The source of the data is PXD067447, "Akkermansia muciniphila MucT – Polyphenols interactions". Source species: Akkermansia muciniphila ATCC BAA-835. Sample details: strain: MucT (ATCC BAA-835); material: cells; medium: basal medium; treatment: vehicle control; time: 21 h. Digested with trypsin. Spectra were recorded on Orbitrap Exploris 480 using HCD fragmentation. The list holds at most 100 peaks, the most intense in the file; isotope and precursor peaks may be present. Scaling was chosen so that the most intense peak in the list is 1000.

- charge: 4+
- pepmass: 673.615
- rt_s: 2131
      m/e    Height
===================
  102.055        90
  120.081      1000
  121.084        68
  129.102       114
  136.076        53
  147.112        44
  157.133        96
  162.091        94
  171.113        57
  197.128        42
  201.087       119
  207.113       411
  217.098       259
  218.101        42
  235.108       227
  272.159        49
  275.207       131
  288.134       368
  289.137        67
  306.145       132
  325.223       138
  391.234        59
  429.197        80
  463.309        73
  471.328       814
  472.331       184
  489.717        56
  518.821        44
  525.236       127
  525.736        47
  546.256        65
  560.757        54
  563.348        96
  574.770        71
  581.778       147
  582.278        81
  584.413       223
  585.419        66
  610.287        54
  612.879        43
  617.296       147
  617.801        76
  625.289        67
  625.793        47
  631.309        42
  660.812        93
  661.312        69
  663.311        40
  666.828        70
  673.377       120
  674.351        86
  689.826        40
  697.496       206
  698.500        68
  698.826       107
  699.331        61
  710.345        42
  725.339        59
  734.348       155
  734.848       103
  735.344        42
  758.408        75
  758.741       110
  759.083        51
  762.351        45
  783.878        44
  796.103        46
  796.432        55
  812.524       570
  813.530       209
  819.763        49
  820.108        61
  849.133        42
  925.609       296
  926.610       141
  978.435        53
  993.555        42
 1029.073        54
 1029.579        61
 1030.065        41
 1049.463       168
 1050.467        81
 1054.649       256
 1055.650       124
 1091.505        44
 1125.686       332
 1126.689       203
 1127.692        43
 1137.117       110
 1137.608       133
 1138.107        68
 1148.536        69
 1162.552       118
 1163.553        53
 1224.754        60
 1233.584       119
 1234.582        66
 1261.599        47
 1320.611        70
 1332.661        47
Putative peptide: FSALSEAQGRDYAAVAELDIIPVKK, 99%
PTMs: none
Chemical formula: C121H195N31O38
Monoisotopic mass: 2690.4279 Da
Explained intensity: 78%
Cleavages seen: 18 of 24
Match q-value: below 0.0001
Observed mass: 2690.431 Da
Residues the ladder does not order: F1-S2, S5-E6, Q8-D11, P22-V23
Fragment assignments: 102.06 -> immonium E, 120.08 -> immonium F, 121.08 -> immonium F M+1, 129.10 -> y1-H2O, 136.08 -> immonium Y, 147.11 -> y1, 171.11 -> int. AV, 197.13 -> int. PV, 201.09 -> int. EA, 207.11 -> a2, 217.10 -> b2-H2O, 218.10 -> b2-H2O M+1, 235.11 -> b2, 272.16 -> int. SAL, 275.21 -> y2, 288.13 -> b3-H2O, 289.14 -> b3-H2O M+1, 306.15 -> b3, 325.22 -> int. PVK, 429.20 -> int. AELD, 463.31 -> y8^2, 471.33 -> y4, 472.33 -> y4 M+1, 518.82 -> y9-H2O^2, 563.35 -> y10^2, 581.78 -> b11^2, 582.28 -> b11^2 M+1, 584.41 -> y5, 585.42 -> y5 M+1, 612.88 -> y11^2, 617.30 -> b6-H2O, 663.31 -> b12^2, 689.83 -> b13-H2O^2, 697.50 -> y6, 698.50 -> y6 M+1, 698.83 -> b13^2, 699.33 -> b13^2 M+1, 725.34 -> b14-H2O^2, 734.35 -> b14^2, 734.85 -> b14^2 M+1, 735.34 -> b14^2 M+2, 758.41 -> y21^3, 758.74 -> y21^3 M+1, 759.08 -> y21^3 M+2, 783.88 -> b15^2, 796.10 -> y22^3, 796.43 -> y22^3 M+1, 812.52 -> y7, 813.53 -> y7 M+1, 925.61 -> y8, 926.61 -> y8 M+1, 993.56 -> y18^2, 1029.07 -> y19^2, 1029.58 -> y19^2 M+1, 1054.65 -> y9, 1055.65 -> y9 M+1, 1125.69 -> y10, 1126.69 -> y10 M+1, 1127.69 -> y10 M+2, 1137.12 -> y21^2, 1162.55 -> b11, 1163.55 -> b11 M+1, 1224.75 -> y11